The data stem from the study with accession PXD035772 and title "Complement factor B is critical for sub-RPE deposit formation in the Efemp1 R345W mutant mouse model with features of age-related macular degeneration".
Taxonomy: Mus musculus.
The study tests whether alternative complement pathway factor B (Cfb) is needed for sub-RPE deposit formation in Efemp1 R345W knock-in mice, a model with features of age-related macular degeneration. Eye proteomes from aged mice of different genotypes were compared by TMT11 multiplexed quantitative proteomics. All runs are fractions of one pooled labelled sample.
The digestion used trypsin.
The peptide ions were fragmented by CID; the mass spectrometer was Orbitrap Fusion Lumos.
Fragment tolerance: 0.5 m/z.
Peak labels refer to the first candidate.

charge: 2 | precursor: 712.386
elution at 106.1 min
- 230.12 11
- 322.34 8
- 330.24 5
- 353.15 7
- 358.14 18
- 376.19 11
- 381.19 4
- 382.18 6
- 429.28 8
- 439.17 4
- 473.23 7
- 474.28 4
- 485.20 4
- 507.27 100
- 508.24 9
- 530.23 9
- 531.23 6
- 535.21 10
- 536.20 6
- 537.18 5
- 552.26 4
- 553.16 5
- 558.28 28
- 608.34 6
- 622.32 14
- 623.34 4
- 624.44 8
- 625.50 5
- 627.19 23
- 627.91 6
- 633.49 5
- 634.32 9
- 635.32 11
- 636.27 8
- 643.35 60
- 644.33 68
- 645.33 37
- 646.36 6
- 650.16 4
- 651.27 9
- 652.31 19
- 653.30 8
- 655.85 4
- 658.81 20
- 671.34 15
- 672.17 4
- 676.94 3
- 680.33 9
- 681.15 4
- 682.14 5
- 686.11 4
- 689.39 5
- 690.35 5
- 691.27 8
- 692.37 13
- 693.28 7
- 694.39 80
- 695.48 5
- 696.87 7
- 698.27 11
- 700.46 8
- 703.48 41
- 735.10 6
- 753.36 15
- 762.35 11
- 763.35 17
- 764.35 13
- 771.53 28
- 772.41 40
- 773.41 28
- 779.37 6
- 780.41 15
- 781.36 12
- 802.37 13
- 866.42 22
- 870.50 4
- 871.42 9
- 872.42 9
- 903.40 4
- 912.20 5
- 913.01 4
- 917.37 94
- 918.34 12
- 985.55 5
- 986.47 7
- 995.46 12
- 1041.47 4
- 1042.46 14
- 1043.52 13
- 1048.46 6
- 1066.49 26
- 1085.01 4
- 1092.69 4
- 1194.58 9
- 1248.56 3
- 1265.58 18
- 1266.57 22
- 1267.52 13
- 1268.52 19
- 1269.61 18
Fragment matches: a_1 = 330.24, b_1 = 358.14, y_1 = 376.19, b_2 = 429.28, y_2 = 507.27, y_2 iso1 = 508.24, a_3 = 530.23, b_3 = 558.28, y_3 = 622.32, y_3 iso1 = 623.34, a_4 = 643.35, b_4 = 671.34, b_4 iso1 = 672.17, prec-H2O²⁺ = 703.48, y_4 = 753.36, b_5 = 802.37, y_5 = 866.42, b_6 = 917.37, b_6 iso1 = 918.34, y_6 = 995.46, y_7 = 1066.49
Suggested sequence: [+229.1629]-QAEIMDMK[+229.1629]
Confidence: 0.99
Modified residues: a TMT 6/10/11-plex tag on the N-terminus and a TMT 6/10/11-plex tag on K8
Formula: C55[13C]8H108N12[15N]2O18S2
Cleavages seen: 7 of 7
Neutral mass: 1422.757 Da
Residues whose order the peaks leave open: none